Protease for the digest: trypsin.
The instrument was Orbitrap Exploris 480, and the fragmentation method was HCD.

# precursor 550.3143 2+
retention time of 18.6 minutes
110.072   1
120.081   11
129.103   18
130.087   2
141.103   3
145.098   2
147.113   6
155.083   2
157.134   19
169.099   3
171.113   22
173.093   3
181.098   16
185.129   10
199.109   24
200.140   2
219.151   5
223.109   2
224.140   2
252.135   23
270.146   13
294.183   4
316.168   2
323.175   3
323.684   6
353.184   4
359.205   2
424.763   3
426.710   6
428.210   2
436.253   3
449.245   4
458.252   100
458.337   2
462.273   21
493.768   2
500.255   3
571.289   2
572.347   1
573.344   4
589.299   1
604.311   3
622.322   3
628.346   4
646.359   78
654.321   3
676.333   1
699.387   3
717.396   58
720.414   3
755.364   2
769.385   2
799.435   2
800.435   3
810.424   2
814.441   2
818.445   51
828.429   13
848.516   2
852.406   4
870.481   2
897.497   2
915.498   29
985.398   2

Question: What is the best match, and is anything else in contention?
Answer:
- LAPTAPSPAFK | near certain, 99%

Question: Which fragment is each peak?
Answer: imm. F (120.081), y1-H2O+ (129.103), y1-NH3+ (130.087), AP-CO internal (141.103), TA-CO internal (145.098), y1+ (147.113), TA-H2O internal (155.083), a2+ (157.134), AP internal (169.099), PT-CO internal (171.113), TA internal (173.093), PT-H2O internal (181.098), b2+ (185.129), PT internal (199.109), APT-H2O internal (252.135), APT internal (270.146), y2+ (294.183), PAF internal (316.168), y6++ (323.684), APSP internal (353.184), y7++ (359.205), b5-H2O+ (436.253), y9-H2O++ (449.245), y9++ (458.252), y4+ (462.273), y10++ (493.768), PSPAF internal (500.255), y6-H2O+ (628.346), y6+ (646.359), y7-H2O+ (699.387), y7+ (717.396), y8-H2O+ (800.435), y8+ (818.445), y9+ (915.498)

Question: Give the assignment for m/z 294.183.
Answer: m/z 294.183 is identified as y2+, representing the last 2 residues (FK), charge 1+.

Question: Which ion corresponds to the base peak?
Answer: The ion observed at m/z 458.252 is y9++. It represents the last 9 residues (PTAPSPAFK), charge 2+.

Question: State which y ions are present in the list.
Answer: y1, y2, y4, y6, y7, y8, y9 and y10.